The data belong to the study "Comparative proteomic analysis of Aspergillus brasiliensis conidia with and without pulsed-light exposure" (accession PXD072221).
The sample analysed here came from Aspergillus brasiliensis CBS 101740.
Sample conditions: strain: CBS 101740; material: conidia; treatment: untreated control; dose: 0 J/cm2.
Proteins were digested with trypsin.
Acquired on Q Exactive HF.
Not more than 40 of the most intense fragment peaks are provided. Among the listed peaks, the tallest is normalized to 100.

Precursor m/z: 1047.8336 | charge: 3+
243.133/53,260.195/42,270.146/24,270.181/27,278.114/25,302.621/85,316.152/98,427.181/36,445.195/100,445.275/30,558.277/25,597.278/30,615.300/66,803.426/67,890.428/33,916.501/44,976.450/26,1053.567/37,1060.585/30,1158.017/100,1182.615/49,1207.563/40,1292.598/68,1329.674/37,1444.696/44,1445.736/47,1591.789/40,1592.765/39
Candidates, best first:
  SDLEIGLVGESFDSTFDFEHLGSDVNALK [99%]
PTMs: none | Calculated monoisotopic mass: 3140.4826 Da | Precursor error: -1.2 ppm | Intensity explained: 79% | Bond coverage: 16 of 28 | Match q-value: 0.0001 | From protein: NADH-ubiquinone oxidoreductase 78 kDa subunit, mitochondrial (ASPBRDRAFT_131030, A0A1L9UC52) | Location: 432-460 | Organism: Aspergillus brasiliensis | Precursor neutral mass: 3140.479 Da | Order not fixed by the main ion series: S1-L3, G9-D13, S14-T15, G22-V25, N26-A27, L28-K29
What each peak is:
y21^2 1158.02
b4 445.20
b3 316.15
y24^2 1292.60
y8 803.43
b6 615.30
internal-LE 243.13
y11 1182.62
y13 1444.70
y9 916.50
y2 260.20
y14 1591.79
y22^2 1207.56
y12 1329.67
y10 1053.57
b4-H2O 427.18
y16^2 890.43
b6-H2O 597.28
y4 445.28
internal-GLV 270.18
b5 558.28